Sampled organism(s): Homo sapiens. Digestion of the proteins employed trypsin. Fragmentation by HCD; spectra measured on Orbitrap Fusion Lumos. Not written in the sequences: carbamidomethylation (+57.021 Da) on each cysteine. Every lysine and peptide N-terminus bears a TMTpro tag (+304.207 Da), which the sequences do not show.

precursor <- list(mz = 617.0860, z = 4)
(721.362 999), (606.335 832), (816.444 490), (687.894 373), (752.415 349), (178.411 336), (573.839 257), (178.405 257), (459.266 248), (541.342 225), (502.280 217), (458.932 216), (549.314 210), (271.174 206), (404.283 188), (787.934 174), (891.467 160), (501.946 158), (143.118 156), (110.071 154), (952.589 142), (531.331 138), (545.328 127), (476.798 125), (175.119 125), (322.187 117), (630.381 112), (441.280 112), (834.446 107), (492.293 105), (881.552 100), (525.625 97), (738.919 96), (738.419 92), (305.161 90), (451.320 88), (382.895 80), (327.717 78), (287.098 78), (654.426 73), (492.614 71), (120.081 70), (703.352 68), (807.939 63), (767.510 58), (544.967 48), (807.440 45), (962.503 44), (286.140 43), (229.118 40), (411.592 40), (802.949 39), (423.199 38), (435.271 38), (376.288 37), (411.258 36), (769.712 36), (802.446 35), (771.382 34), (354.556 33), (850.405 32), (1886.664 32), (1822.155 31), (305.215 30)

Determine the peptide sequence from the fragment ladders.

The 4+ precursor at m/z 617.0860 corresponds to a neutral mass of 2464.315 Da.

y series, C-terminal end first, starting from the mass of water plus a proton (19.018):
y1 175.119: +156.101 = R
y2 322.187: +147.068 = F
y3 435.271: +113.084 = L/I
y4 492.293: +57.022 = G
y5 549.314: +57.021 = G
y6 606.335: +57.021 = G
y7 721.362: +115.027 = D
y8 834.446: +113.084 = L/I
y9 891.467: +57.021 = G
y10 962.503: +71.036 = A
Between the last y ion and the whole peptide (MH+): 1502.82 = an unresolved gap

b series, N-terminal end first, starting from the mass of a proton (1.007):
b1 404.283: +403.276 = V with the terminal +304.21
b2 541.342: +137.059 = H
b3 654.426: +113.084 = L/I
b4 767.510: +113.084 = L/I
b5 881.552: +114.042 = N
b6 952.589: +71.037 = A

The complement of y 962.503 lies 551.24 from b 952.589: an unresolved gap

So far the sequence reads VHLLNA{551.24}AGLDGGGLFR, with masses in place of the unread parts. Mass does not tell L from I, so L stands for either.

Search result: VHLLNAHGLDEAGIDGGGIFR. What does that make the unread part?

551.24: HGLDE, 551.234 by calculation
Peptide mass: 2464.315 Da (calculated).

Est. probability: 0.99
Annotation: 110.071 -> H immonium; 120.081 -> F immonium; 175.119 -> y1; 229.118 -> internal LD; 271.174 -> b2^2; 286.140 -> internal GLD; 287.098 -> internal DGGG; 305.161 -> y2-17; 305.215 -> intact tag; 322.187 -> y2; 327.717 -> b3^2; 376.288 -> a1; 382.895 -> b8^3; 404.283 -> b1; 423.199 -> internal HGLD; 435.271 -> y3; 441.280 -> b5^2; 458.932 -> b10^3; 459.266 -> b10^3 13C; 476.798 -> b6^2; 492.293 -> y4; 501.946 -> b11^3; 502.280 -> b11^3 13C; 525.625 -> b12^3; 541.342 -> b2; 545.328 -> b7^2; 549.314 -> y5; 573.839 -> b8^2; 606.335 -> y6; 630.381 -> b9^2; 654.426 -> b3; 687.894 -> b10^2; 703.352 -> y7-18; 721.362 -> y7; 752.415 -> b11^2; 767.510 -> b4; 787.934 -> b12^2; 807.440 -> b13-18^2; 807.939 -> b13-17^2; 816.444 -> b13^2; 834.446 -> y8; 881.552 -> b5; 891.467 -> y9; 952.589 -> b6; 962.503 -> y10